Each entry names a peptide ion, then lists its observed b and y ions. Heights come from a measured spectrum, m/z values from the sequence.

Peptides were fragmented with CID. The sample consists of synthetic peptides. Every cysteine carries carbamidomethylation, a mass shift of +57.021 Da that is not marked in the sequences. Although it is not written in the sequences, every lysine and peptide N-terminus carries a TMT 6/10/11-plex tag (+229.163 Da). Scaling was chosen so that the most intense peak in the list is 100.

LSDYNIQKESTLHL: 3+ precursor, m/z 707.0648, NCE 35
269.161 12 y_2
343.254 2 b_1
382.245 2 y_3
430.286 2 b_2
483.293 2 y_4
528.816 2 y_7²⁺
545.313 19 b_3
570.325 6 y_5
592.845 5 y_8²⁺
649.388 7 y_9²⁺
699.367 6 y_6
710.914 2 b_8²⁺
775.435 28 b_9²⁺
787.941 19 y_11²⁺
818.951 13 b_10²⁺
822.419 12 b_5
845.454 1 y_12²⁺
869.475 42 b_11²⁺
888.970 3 y_13²⁺
926.017 100 b_12²⁺
935.504 5 b_6
994.546 2 b_13²⁺
1056.625 3 y_7
1063.562 2 b_7
1184.684 2 y_8

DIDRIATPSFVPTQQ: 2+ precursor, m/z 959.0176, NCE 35
345.197 6 b_1
376.183 1 y_3
458.281 2 b_2
473.235 45 y_4
572.304 7 y_5
573.308 23 b_3
599.835 2 b_9²⁺
673.369 14 b_10²⁺
722.904 43 b_11²⁺
729.409 5 b_4
730.381 1 y_13²⁺
771.430 7 b_12²⁺
821.954 7 b_13²⁺
842.493 5 b_5
885.983 34 b_14²⁺
903.457 20 y_8
913.530 17 b_6
1004.505 6 y_9
1014.578 30 b_7
1111.631 2 b_8
1198.663 5 b_9
1344.727 20 y_12
1345.731 28 b_10
1444.800 100 b_11
1459.754 2 y_13
1572.838 5 y_14
1642.900 3 b_13
1770.959 1 b_14

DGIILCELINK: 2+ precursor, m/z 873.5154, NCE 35
345.197 42 b_1
376.276 28 y_1
402.219 37 b_2
490.319 66 y_2
515.303 97 b_3
603.403 43 y_3
628.387 100 b_4
716.487 52 y_4
741.471 66 b_5
845.529 34 y_5
901.501 23 b_6
1005.560 84 y_6
1030.544 52 b_7
1118.644 97 y_7
1143.628 56 b_8
1231.728 78 y_8
1256.712 49 b_9
1344.812 5 y_9
1370.755 24 b_10
1401.834 46 y_10